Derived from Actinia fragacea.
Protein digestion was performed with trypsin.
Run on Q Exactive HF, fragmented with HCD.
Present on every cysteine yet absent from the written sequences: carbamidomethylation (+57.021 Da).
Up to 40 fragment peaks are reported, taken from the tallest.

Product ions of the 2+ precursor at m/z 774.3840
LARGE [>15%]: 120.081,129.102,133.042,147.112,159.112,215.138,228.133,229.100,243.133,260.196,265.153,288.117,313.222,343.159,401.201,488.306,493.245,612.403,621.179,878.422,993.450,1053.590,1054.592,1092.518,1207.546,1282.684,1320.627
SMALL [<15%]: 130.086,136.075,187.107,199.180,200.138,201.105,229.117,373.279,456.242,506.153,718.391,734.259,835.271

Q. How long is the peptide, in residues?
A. It has 14 residues.

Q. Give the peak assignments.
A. 147.112 [y1 +K]; 260.196 [y2 +I]; 373.279 [y3 +I]; 488.306 [y4 +D]; 718.391 [y6 +TE]; 878.422 [y7 +C]; 993.450 [y8 +D]; 1092.518 [y9 +V]; 1207.546 [y10 +D]; 1320.627 [y11 +L]; 228.133 [b3 +GGL]; 456.242 [b5 +LD]; 129.102 [y1-H2O]; 130.086 [y1-NH3]; 200.138 [a3]; 229.117 [int(LD)]; 506.153 [int(DCTE)]; 133.042 [Imm-C(cam)]

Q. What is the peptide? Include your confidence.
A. GGLLDVDCTEDIIK [very strong, 99%]